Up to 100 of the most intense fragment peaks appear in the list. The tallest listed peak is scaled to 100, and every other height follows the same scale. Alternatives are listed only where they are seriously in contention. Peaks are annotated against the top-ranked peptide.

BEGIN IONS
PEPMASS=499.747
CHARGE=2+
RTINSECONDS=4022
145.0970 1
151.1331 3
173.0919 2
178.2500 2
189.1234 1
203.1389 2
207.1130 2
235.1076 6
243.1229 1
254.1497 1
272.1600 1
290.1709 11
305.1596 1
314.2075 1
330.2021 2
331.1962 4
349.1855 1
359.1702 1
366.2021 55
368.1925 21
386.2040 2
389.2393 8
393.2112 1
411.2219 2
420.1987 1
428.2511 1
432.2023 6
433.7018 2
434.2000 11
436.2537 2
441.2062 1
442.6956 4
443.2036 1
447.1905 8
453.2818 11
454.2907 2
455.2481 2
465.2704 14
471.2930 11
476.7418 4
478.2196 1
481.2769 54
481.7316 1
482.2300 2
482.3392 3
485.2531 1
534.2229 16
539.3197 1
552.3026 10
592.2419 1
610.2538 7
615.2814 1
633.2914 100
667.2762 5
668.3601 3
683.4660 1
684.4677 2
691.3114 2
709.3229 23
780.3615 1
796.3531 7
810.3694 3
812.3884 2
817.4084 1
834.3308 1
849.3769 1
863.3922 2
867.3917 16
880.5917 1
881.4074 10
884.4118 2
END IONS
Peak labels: y2 +AV at 189.1234; y3 +T at 290.1709; y4 +V at 389.2393; y5 +Y at 552.3026; y7 +ME at 812.3884; b4 at 447.1905; b5 +Y at 610.2538; b6 +V at 709.3229; b7 +T at 810.3694; b8 +A at 881.4074; y3-H2O at 272.1600; b5-H2O at 592.2419; b6-H2O at 691.3114; b8-H2O at 863.3922
Proposed peptide: SVMEYVTAV (confident, 99%)
Explained intensity: 18% | Backbone bonds with an ion: 6 of 8 | From protein: KAT8 regulatory NSL complex subunit 3 (KANSL3, Q9P2N6) | Observed mass: 997.479 Da

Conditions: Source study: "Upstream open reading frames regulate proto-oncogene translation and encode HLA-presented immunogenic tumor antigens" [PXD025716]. Taxonomy: Homo sapiens. The sample: material: CD34-enriched hematopoietic progenitor cells from mobilized blood; clinical group: benign (no hematological malignancy); extract: HLA class I peptides (W6/32 immunoaffinity); method: nano-LC-MS/MS, Orbitrap Fusion Lumos, CID, positive. Peptides analyzed as is, no protease digest. Fragmented using CID.